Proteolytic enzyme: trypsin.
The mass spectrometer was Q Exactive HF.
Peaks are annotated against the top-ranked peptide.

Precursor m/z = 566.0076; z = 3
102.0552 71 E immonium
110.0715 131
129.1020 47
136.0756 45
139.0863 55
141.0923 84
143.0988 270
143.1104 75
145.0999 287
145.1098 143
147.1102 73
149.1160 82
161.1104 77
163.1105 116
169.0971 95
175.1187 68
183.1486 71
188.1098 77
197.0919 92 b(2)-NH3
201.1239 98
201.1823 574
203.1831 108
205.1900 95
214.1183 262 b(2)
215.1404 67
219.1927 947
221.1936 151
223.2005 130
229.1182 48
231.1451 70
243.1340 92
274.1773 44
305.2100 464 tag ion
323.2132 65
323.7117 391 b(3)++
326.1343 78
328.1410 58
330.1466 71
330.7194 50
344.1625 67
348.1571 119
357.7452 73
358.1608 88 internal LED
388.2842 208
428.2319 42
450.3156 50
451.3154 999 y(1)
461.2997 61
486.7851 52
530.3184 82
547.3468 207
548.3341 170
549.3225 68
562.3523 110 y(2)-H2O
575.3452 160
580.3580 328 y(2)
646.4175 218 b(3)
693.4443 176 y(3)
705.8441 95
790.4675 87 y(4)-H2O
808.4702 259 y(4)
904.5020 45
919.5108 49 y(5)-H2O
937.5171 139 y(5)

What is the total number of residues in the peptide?
It contains 9 residues.

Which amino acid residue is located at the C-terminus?
That is lysine (K).

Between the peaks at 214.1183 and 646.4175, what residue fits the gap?
It works out to 432.2992, which fits lysine (K) with an iTRAQ 8-plex tag (residue mass 432.3003).

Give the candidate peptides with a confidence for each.
VNK(itraq8)LEDLEK(itraq8)
Match probability: 99%

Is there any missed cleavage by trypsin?
Yes; the enzyme missed 1, after K3.

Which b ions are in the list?
b2 and b3.

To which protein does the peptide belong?
Clathrin heavy chain (A0A1B1LJC9), residues 1617 to 1625 (other genes whose proteins hold it: 1).

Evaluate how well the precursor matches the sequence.
Taking 566.0082 as the calculated m/z, the error equals -1.1 ppm.